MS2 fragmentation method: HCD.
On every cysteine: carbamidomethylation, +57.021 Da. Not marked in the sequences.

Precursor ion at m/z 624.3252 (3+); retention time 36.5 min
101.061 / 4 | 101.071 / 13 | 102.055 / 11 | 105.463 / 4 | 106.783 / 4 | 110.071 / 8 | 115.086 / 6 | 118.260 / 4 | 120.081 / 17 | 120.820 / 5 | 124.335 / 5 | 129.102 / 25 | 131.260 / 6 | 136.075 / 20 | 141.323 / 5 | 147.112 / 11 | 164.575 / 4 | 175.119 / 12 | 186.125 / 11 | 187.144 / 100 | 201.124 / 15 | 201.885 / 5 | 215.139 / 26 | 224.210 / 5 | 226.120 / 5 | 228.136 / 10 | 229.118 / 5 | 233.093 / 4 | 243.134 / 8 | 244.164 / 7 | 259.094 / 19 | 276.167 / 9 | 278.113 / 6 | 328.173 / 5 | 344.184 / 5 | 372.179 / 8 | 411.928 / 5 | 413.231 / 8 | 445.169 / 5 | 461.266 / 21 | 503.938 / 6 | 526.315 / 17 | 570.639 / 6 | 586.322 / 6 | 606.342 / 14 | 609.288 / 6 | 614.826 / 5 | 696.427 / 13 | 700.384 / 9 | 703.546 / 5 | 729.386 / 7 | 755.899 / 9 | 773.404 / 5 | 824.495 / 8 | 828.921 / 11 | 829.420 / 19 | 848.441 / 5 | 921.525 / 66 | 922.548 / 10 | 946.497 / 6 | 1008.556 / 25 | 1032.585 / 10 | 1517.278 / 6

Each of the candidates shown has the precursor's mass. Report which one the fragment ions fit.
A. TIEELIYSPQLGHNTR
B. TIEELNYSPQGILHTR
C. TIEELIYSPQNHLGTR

Answer: B
b and y ions matched in the spectrum: 5 for A, 12 for B and 5 for C.

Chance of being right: 0.99
Ions assigned:
| m/z | ion |
|---|---|
| 101.071 | imm Q |
| 102.055 | imm E |
| 110.071 | imm H |
| 136.075 | imm Y |
| 175.119 | y1 |
| 187.144 | a2 |
| 215.139 | b2 |
| 226.120 | internal PQ |
| 228.136 | internal LN |
| 243.134 | internal IE |
| 259.094 | internal EE |
| 276.167 | y2 |
| 278.113 | internal NY |
| 344.184 | b3 |
| 372.179 | internal IEE |
| 413.231 | y3 |
| 461.266 | y8²⁺ |
| 526.315 | y4 |
| 586.322 | y10²⁺ |
| 696.427 | y6 |
| 755.899 | y13-NH3²⁺ |
| 828.921 | y14²⁺ |
| 829.420 | y14²⁺ M+1 |
| 921.525 | y8 |
| 1008.556 | y9 |